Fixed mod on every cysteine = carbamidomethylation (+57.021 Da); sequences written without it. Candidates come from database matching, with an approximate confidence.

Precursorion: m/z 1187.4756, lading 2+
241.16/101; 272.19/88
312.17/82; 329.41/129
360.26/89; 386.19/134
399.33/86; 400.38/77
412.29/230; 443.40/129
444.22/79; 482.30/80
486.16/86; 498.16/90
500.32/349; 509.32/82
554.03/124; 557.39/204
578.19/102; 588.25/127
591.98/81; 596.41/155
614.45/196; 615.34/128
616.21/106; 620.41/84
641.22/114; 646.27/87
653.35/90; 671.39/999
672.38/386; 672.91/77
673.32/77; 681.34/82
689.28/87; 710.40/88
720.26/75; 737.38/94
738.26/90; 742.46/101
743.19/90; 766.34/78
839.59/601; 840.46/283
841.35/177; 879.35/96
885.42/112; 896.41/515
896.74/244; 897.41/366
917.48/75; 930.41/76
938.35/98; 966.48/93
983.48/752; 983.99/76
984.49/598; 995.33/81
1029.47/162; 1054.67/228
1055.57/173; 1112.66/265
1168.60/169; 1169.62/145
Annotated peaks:
y2 +PR	272.19
y3 +G	329.41
y4 +G	386.19
y5 +G	443.40
y6 +G	500.32
y7 +G	557.39
y8 +G	614.45
y9 +G	671.39
y10 +A	742.46
y11 +P	839.59
y12 +G	896.41
y13 +S	983.48
y14 +A	1054.67
y16 +GG	1168.60
y3-17	312.17
y6-18	482.30
y8-18	596.41
y9-18	653.35
y13-17	966.48
b4-18	241.16
b7-18	412.29
b9-17	641.22
b13-17	1029.47
y9 M+1	672.38
y11 M+1	840.46
y14 M+1	1055.57
y16 M+1	1169.62
Top candidate: SGGGGGGNNNGGCCGGASGPAGGGGGGGPR - confident
Mods: only the fixed ones | Elemental formula: C86H136N38O38S2 | Monoisotopic mass: 2372.9319 Da | Precursor error: +2.0 ppm | Bonds covered: 14 of 29 | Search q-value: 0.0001 | Source protein: Protein FAM117B (FAM117B, Q6P1L5) | Protein positions: 57-86 | Measured neutral mass: 2372.937 Da | Order taken from the database: S1-C14, P29-R30

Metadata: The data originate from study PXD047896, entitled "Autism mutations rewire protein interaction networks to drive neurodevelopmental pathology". Sample organism: Homo sapiens. The digesting enzyme was trypsin. The spectra were recorded with HCD fragmentation. Fragment tolerance: 0.5 m/z.